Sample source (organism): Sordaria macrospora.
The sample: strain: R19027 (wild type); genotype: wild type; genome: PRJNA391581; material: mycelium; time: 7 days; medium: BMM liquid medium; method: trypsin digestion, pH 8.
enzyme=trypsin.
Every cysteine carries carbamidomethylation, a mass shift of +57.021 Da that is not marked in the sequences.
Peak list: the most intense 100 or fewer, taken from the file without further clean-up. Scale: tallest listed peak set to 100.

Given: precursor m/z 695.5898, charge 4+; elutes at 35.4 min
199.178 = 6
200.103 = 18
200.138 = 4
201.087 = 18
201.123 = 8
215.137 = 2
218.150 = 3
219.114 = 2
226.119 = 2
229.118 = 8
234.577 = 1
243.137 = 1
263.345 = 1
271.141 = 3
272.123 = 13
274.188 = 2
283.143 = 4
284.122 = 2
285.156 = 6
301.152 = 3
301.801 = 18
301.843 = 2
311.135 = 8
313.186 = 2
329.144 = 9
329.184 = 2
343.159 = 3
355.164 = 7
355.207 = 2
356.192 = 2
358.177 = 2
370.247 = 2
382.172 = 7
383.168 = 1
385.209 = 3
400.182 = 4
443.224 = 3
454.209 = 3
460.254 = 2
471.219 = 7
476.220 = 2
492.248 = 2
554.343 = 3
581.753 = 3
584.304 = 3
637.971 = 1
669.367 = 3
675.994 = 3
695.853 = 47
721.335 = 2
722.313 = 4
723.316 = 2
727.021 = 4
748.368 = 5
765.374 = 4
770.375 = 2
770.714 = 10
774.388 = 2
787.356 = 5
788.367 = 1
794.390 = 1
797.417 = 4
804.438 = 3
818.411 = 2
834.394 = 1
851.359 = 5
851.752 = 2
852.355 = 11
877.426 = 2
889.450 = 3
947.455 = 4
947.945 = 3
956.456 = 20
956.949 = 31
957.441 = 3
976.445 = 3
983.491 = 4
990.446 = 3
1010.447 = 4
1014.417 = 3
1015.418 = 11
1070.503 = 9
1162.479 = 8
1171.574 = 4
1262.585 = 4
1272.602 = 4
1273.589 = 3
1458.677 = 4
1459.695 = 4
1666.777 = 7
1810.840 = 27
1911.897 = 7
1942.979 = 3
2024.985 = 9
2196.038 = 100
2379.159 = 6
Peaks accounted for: 218.150 = y2, 355.207 = y3, 554.343 = y5, 669.367 = y6, 797.417 = y7, 983.491 = y9, 492.248 = y9++, 1070.503 = y10, 1171.574 = y11, 1272.602 = y12, 1458.677 = y13, 765.374 = y14++, 1666.777 = y15, 877.426 = y16++, 1810.840 = y17, 1911.897 = y18, 956.456 = y18++, 637.971 = y18+++, 2024.985 = y19, 2196.038 = y21, 770.375 = y22+++, 200.103 = b3, 329.144 = b4, 400.182 = b5, 471.219 = b6, 584.304 = b7, 200.138 = y2-H2O, 201.123 = y2-NH3, 721.335 = y13-NH3++, 947.455 = y18-H2O++, 947.945 = y18-NH3++, 311.135 = b4-H2O, 382.172 = b5-H2O, 301.152 = a4, 443.224 = a6, 201.087 = int AE, 215.137 = int IT, 272.123 = int AAE, 285.156 = int IGN, 313.186 = int AAIG, 329.184 = int NIT, 343.159 = int AAEA, 356.192 = int AIGN, 383.168 = int TGSH, 385.209 = int EAAI
Sequence: GAAEAAIGNITGSHAWTTSGEQDKAHAK (99%)
Calculated monoisotopic mass: 2778.3321 Da | Precursor error: -0.7 ppm | Share of listed intensity explained: 57% | Bond coverage: 21 of 27 | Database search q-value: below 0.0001 | Protein: Uncharacterized protein (SMACR_03041, A0A8S8ZVW5) | Residues: 34-61 | Protein's organism: Sordaria macrospora | Precursor neutral mass: 2778.330 Da